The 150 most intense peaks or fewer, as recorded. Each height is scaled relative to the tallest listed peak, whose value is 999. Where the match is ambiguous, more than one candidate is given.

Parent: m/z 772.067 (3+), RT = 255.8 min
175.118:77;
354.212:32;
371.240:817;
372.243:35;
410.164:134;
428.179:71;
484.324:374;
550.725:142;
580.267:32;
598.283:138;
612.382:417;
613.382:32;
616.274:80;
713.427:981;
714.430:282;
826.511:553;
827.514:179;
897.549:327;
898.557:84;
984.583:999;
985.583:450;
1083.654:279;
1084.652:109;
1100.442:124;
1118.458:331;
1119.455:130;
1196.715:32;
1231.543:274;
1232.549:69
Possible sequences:
1. DGPSAGIGMC[+57.0215]TALVSALTQIPVR [99%]
Modifications: carbamidomethylation on C10 | Intensity explained: 97% | Bond coverage: 12 of 22 | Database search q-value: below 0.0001 | From protein: Lon protease (lon-II, Q88KI8) | Location: 671-693 | Species: Pseudomonas putida | Neutral mass: 2313.179 Da
Matched peaks: 984.583 (y9); 713.427 (y6); 371.240 (y3); 826.511 (y7); 985.583 (y9 iso1); 612.382 (y5); 484.324 (y4); 1118.458 (b12); 897.549 (y8); 714.430 (y6 iso1); 1083.654 (y10); 1231.543 (b13); 827.514 (y7 iso1); 598.283 (b7); 410.164 (b5-18); 1119.455 (b12 iso1); 1100.442 (b12-18); 1084.652 (y10 iso1); 898.557 (y8 iso1); 175.118 (y1); 428.179 (b5); 1232.549 (b13 iso1); 372.243 (y3 iso1); 580.267 (b7-18); 613.382 (y5 iso1); 354.212 (y3-17)

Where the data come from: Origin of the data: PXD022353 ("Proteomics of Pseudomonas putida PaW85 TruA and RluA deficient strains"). The sample material stems from Pseudomonas putida KT2440. Conditions of this sample: strain: PaW85 (KT2440 isogenic); material: whole cells; genotype: rluA deletion; medium: M9 glucose + casamino acids; time: mid-log phase. Digestion: trypsin. Instrument used: LTQ Orbitrap XL.